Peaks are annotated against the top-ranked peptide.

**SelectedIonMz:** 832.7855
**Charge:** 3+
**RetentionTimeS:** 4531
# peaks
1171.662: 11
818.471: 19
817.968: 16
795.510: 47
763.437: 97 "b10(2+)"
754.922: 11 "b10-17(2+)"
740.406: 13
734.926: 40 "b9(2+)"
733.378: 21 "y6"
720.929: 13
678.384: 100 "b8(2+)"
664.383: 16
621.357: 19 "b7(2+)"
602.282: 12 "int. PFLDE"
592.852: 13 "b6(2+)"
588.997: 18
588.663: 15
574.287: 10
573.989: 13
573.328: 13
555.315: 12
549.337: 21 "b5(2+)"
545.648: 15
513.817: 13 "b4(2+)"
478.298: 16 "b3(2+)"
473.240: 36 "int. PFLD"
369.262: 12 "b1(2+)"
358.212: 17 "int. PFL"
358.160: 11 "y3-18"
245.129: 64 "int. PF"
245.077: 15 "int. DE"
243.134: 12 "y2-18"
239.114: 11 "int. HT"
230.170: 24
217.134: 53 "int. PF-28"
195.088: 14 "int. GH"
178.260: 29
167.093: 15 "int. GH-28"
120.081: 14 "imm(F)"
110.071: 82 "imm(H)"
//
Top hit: [+304.2071]-K[+304.2071]SMAASGNLGHTPFLDEL, secure, 99%
Elemental formula: C98[13C]14H180N24[15N]4O33S; Monoisotopic mass: 2495.3339 Da; Explained intensity: 72%; Taxon: Mus musculus; Measured neutral mass: 2495.335 Da

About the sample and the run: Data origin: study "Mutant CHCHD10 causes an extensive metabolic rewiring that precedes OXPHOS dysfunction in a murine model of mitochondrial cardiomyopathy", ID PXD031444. Sample: Mus musculus. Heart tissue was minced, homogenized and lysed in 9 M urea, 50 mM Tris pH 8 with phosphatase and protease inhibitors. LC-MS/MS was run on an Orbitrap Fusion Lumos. Sample details: material: heart. The digest was prepared with trypsin. Instrument: Orbitrap Fusion Lumos; fragmentation: HCD.